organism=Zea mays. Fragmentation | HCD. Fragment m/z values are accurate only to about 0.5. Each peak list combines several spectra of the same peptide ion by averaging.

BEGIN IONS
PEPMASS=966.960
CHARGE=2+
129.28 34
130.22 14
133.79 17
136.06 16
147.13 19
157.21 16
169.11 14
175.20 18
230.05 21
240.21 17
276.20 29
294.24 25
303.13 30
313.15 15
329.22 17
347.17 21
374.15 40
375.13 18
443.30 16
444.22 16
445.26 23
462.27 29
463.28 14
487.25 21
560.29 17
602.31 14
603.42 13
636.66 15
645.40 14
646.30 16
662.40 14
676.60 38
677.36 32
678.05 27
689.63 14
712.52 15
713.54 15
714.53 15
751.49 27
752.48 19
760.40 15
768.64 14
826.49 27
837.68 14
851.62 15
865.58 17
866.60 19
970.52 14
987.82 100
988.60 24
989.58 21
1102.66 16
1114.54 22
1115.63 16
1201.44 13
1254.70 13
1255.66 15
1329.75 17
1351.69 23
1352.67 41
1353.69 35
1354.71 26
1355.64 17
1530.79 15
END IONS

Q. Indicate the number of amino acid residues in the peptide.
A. Its length is 18 residues.

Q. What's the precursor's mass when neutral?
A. 1931.905 Da; that is (m/z − 1.00728) times 2.

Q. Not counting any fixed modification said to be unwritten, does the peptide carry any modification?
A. No reportable modification.

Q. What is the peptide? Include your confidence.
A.
1. MEAASNGGLLYHEVQEGK: 99%

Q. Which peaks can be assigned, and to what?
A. 129.28 -> y1-H2O+ | 136.06 -> immonium Y | 147.13 -> y1+ | 443.30 -> y4-H2O+ | 444.22 -> y4-NH3+ | 462.27 -> a5+ | 560.29 -> y5+ | 826.49 -> y7+ | 865.58 -> b16++ | 1102.66 -> y9+ | 1254.70 -> y11-H2O+ | 1255.66 -> y11-NH3+ | 1329.75 -> y12+ | 1530.79 -> y14+

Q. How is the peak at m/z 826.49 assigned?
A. The peak at m/z 826.49 is the ion y7+, which here means the last 7 residues (HEVQEGK), charge 1+.